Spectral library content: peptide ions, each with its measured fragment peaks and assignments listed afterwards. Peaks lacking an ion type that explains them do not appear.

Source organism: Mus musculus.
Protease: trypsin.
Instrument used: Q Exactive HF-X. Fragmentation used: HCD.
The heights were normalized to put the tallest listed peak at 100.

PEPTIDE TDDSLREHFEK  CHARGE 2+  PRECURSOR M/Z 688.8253
110.072 16 imm H
120.081 100 imm F
129.102 53 y1-H2O
130.086 28 y1-NH3
147.113 52 y1
217.082 28 b2
258.145 51 y2-H2O
276.155 33 y2
332.109 8 b3
423.224 33 y3
477.717 37 b8 2+
523.274 25 y8 2+
551.251 20 b9 2+
580.788 34 y9 2+
615.773 37 b10 2+
679.821 21 p-H2O 2+
789.375 4 a7
817.368 10 b7
845.426 4 y6
926.433 7 a8
954.427 30 b8
958.514 2 y7
1045.545 4 y8
1073.501 9 a9
1101.497 13 b9
1160.568 6 y9
1202.542 3 a10
1230.538 11 b10
Assignment confidence: 99%

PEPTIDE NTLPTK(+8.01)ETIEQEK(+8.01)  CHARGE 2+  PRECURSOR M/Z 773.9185
188.103 25 a2
198.087 32 b2-H2O
216.098 79 b2
311.171 27 b3-H2O
329.182 14 b3
335.218 10 internal-PTK(+8.01)
395.203 9 y3-NH3
412.232 5 y3
541.275 13 y4
609.831 48 y10 2+
666.373 18 y11 2+
755.395 20 y6
884.444 15 y7
1020.557 13 y8
1121.600 8 y9
1200.634 7 y10-H2O
1218.656 100 y10
1331.733 8 y11
Assignment confidence: 99%